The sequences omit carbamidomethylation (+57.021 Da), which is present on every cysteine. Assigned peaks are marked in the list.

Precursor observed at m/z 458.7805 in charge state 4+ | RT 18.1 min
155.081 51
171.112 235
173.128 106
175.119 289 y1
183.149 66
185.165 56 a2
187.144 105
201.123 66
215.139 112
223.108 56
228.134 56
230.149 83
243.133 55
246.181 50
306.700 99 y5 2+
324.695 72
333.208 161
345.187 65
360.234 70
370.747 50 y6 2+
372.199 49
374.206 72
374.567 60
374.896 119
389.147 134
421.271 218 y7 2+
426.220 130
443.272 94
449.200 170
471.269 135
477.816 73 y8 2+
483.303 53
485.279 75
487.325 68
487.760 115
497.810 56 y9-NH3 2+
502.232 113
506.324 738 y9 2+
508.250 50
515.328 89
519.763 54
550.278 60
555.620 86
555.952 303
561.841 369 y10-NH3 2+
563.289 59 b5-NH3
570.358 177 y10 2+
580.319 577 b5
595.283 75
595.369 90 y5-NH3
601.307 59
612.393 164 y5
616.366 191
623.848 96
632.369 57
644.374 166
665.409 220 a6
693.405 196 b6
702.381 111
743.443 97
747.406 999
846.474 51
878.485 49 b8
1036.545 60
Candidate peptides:
- VLRD(-h2o)NIQGITKPAIRR [good]
Modified residues: dehydration on D4
Theoretical neutral mass: 1831.0904 Da
Mass error: +1.3 ppm
Explained intensity: 39%
Backbone bonds with an ion: 8 of 15
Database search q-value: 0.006
Neutral mass: 1831.093 Da

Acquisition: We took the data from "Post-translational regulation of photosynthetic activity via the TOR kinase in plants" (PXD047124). The sample derives from Nicotiana benthamiana. Agroinfiltrated leaves; biotin-labelled proteins enriched on streptavidin beads, or GFP-fusions immunoprecipitated with anti-GFP nanobody beads; on-bead or S-trap trypsin digestion; C18 nanoLC, Q Exactive Plus positive mode, top-10 DDA. The sample: material: leaf; treatment: vehicle (DMSO). Proteins were cut into peptides with trypsin. The fragmentation method was HCD.